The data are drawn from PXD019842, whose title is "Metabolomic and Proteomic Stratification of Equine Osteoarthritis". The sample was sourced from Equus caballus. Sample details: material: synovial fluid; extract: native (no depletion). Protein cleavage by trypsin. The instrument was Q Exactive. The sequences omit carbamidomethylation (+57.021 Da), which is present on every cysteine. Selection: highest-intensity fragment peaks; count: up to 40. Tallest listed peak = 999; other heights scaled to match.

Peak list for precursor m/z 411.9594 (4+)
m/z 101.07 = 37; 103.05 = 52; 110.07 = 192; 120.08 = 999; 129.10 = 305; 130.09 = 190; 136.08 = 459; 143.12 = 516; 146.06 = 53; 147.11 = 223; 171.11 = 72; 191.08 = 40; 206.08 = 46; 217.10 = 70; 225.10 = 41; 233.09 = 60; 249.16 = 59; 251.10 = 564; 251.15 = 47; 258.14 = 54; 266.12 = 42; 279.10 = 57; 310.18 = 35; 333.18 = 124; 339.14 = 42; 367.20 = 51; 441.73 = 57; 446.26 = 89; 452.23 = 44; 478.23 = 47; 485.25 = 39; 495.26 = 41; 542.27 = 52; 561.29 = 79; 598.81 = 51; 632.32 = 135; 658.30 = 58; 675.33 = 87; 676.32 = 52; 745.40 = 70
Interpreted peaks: 147.11 y1 +K; 310.18 y2 +Y; 367.20 y3 +G; 495.26 y4 +Q; 632.32 y5 +H; 745.40 y6 +I; 441.73 y7^2 +H; 485.25 y8^2 +S; 542.27 y9^2 +N; 598.81 y10^2 +I; 171.11 b2 +AV; 129.10 y1-H2O; 130.09 y1-NH3; 478.23 y4-NH3; 143.12 a2; 258.14 a3; 225.10 internal SH; 251.10 internal DY-CO; 251.15 internal HI; 266.12 internal HQ; 279.10 internal DY; 339.14 internal NSH; 452.23 internal INSH; 101.07 immonium Q; 110.07 immonium H; 136.08 immonium Y
Rank 1: AVDYINSHIHQGYK
Match confidence: 99%
Elemental formula: C74H109N21O22
Calculated mass: 1643.8056 Da
Precursor mass error: +1.8 ppm
Explained intensity: 65%
From protein: Alpha-2-HS-glycoprotein (AHSG, A0A5F5Q0V8)
Cleavage: one end was not made by the enzyme
Order taken from the database: A1-V2, D3-Y4